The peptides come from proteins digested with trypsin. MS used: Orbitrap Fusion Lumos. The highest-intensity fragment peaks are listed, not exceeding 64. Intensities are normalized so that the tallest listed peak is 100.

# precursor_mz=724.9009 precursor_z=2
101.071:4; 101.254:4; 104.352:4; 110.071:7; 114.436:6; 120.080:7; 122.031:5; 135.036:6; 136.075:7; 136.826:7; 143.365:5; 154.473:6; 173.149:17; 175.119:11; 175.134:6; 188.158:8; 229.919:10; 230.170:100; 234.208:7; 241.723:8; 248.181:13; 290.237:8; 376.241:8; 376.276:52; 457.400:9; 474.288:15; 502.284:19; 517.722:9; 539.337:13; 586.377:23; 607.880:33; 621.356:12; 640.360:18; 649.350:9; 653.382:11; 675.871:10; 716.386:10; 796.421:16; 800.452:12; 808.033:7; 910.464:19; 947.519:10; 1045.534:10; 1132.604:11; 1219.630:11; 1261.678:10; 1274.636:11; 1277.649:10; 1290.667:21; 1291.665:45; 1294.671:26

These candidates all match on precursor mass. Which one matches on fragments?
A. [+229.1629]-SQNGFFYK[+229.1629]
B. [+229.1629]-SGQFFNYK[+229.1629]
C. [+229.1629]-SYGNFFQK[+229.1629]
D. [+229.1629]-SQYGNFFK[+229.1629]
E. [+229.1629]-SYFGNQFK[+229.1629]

[+229.1629]-SGQFFNYK[+229.1629] (B). Looking at matched b and y ions, we get 4 for A, 10 for B, 2 for C, 2 for D and 2 for E.

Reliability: 99%
Identified fragments: y1 at 376.276 | y2 at 539.337 | y3 at 653.382 | y4 at 800.452 | y5 at 947.519 | y7 at 1132.604 | b3 at 502.284 | b4 at 649.350 | b5 at 796.421 | b6 at 910.464 | a3 at 474.288 | a4 at 621.356 | p-NH3++ at 716.386 | immonium Q at 101.071 | immonium F at 120.080 | immonium Y at 136.075 | cleaved tag at 230.170